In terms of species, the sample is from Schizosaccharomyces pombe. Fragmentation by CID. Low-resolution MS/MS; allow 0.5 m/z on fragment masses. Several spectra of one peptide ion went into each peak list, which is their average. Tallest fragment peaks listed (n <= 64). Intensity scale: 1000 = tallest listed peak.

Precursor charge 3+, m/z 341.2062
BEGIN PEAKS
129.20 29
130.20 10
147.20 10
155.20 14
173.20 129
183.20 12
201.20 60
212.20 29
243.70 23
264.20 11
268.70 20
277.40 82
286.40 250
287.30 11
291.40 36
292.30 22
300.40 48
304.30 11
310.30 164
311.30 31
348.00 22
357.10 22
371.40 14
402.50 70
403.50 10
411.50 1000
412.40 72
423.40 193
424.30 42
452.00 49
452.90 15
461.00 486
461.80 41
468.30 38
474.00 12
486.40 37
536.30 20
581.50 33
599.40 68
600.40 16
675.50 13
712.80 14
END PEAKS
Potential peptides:
1. TVRELLYK (prob. 0.55)
2. TVRELIYK (prob. 0.40)
Leucine and isoleucine cannot be told apart here.
Ion assignments for the first candidate:
411.50  y6++
461.00  y7++
423.40  y3
310.30  y2
173.20  a2
599.40  b5
201.20  b2
452.00  y7-H2O++
300.40  b5++
424.30  y3 iso1
468.30  b4-H2O
486.40  b4
291.40  b5-H2O++
581.50  b5-H2O
129.20  y1-H2O
212.20  y3++
243.70  b4++
600.40  b5 iso1